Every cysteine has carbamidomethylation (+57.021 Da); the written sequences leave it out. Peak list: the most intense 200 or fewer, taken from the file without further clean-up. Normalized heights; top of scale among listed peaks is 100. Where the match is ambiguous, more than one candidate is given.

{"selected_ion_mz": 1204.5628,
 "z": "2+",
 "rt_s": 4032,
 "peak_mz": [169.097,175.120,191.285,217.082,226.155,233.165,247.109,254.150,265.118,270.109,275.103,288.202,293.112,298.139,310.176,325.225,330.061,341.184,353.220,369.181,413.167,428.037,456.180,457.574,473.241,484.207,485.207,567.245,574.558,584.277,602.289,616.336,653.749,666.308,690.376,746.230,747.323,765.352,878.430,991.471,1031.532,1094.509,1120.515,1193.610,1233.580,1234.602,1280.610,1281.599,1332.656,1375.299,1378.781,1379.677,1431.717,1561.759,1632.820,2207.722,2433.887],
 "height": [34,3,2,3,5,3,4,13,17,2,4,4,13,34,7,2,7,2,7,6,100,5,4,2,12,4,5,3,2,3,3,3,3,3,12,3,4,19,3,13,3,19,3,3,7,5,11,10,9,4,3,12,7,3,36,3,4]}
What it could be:
* EYAPAEDPGVVSVSEIYEYYK: 99%
Elemental formula: C111H158N22O38
Calculated monoisotopic mass: 2407.1107 Da
Assigned peaks:
254.15 PGV internal
265.12 a2
270.11 DPG internal
275.10 b2-H2O
293.11 b2
298.14 PAE internal
310.18 y2
353.22 PGVV internal
413.17 PAED internal
456.18 YEY internal
473.24 y3
567.25 PAEDPG internal
584.28 y4-H2O
602.29 y4
765.35 y5
878.43 y6
1094.51 y8
1280.61 y10
1379.68 y11
1632.82 y14

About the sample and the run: Enzyme used for proteolysis: trypsin.